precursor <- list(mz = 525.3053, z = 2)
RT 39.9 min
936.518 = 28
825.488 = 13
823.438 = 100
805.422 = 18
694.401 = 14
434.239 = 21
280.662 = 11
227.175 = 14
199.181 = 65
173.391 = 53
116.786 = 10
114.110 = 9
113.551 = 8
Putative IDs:
- IIEFLTWK (0.99)
PTMs: none
Chemical formula: C53H80N10O12
Precursor error: +0.3 ppm
Share of listed intensity explained: 68%
Bonds covered: 3 of 7
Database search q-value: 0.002
Species: Ferrimicrobium acidiphilum
Observed mass: 1048.596 Da
Termini: one end was not made by the enzyme
Residues the ladder does not order: E3-L5, T6-K8
Fragment annotation:
936.518 = 28 (y7)
825.488 = 13 (unassigned)
823.438 = 100 (y6)
805.422 = 18 (y6-H2O)
694.401 = 14 (unassigned)
434.239 = 21 (y3)
280.662 = 11 (unassigned)
227.175 = 14 (b2)
199.181 = 65 (a2)
173.391 = 53 (unassigned)
116.786 = 10 (unassigned)
114.110 = 9 (unassigned)
113.551 = 8 (unassigned)

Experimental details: Sample from Ferrimicrobium acidiphilum DSM 19497. Peptides were produced with trypsin as the protease. Precursors were fragmented using HCD; instrument: Orbitrap Fusion.